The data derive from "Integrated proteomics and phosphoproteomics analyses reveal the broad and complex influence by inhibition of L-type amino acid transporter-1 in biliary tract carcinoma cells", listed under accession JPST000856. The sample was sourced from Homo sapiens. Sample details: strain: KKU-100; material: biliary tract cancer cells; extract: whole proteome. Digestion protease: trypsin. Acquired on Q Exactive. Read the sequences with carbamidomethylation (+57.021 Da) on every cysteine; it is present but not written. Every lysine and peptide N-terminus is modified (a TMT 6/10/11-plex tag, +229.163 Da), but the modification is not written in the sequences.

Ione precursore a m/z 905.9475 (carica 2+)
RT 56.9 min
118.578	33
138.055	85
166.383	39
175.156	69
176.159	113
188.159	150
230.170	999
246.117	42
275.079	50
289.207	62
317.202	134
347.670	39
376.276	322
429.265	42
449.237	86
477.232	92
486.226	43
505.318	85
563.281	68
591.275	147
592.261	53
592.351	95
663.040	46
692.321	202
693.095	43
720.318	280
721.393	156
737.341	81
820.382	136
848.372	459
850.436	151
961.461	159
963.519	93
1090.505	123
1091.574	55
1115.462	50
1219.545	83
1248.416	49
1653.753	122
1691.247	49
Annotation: 230.170 -> tag ion, 848.372 -> b5+, 376.276 -> y1+, 720.318 -> b4+, 692.321 -> a4+, 961.461 -> b6+, 721.393 -> y4+, 850.436 -> y5+, 591.275 -> b3+, 820.382 -> a5+, 317.202 -> b1+, 1090.505 -> b7+, 592.351 -> y3+, 963.519 -> y6+, 477.232 -> b2+, 449.237 -> a2+, 505.318 -> y2+, 1219.545 -> b8+, 563.281 -> a3+, 289.207 -> a1+, 1091.574 -> y7+, 275.079 -> int. CN
Best match: SCNEQIEESEK (0.99)
Molecular formula: C68[13C]8H125N17[15N]2O29S; Theoretical neutral mass: 1809.8820 Da; Bonds covered: 10 of 10; Observed mass: 1809.880 Da; Order taken from the database: none